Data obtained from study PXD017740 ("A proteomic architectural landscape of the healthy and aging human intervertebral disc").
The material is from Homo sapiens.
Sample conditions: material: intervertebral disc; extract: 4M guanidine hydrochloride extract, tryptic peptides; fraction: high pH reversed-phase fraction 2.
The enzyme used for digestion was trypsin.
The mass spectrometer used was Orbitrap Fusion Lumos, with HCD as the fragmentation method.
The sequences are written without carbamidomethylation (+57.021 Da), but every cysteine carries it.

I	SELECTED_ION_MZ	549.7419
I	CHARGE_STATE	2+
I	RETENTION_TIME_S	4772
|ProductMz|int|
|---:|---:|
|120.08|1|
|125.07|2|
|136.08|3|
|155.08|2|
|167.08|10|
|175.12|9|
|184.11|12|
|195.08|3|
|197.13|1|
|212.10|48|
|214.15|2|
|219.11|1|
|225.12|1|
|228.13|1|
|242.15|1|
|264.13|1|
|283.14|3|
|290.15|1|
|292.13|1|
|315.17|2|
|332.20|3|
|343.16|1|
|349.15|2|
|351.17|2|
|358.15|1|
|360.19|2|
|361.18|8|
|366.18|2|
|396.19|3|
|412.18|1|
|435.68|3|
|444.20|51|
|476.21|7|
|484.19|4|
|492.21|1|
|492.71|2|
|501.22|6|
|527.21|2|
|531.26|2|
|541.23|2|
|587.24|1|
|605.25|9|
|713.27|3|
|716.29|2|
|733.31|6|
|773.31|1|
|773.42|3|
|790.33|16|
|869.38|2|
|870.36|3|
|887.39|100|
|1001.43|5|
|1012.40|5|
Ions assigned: 175.12 (y1), 290.15 (y2), 361.18 (y3), 476.21 (y4), 605.25 (y5), 733.31 (y6), 790.33 (y7), 887.39 (y8), 444.20 (y8^2+), 1001.43 (y9), 501.22 (y9^2+), 212.10 (b2), 366.18 (b4), 587.24 (y5-18), 716.29 (y6-17), 358.15 (y6-18^2+), 773.31 (y7-17), 869.38 (y8-18), 870.36 (y8-17), 435.68 (y8-17^2+), 492.21 (y9-18^2+), 492.71 (y9-17^2+), 195.08 (b2-17), 292.13 (b3-17), 349.15 (b4-17), 184.11 (a2), 541.23 (precursor-17^2+), 155.08 (internal PG), 283.14 (internal PGQ), 412.18 (internal PGQE), 527.21 (internal PGQED)
Suggested sequence: PNPGQEDADR (99%)
Modifications: none
Molecular formula: C43H67N15O19
Calculated monoisotopic mass: 1097.4738 Da
Matched intensity: 85%
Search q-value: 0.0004
Species: Homo sapiens
Measured neutral mass: 1097.469 Da
Peptide ends: one end was not made by the enzyme
Stretches of unproven order: none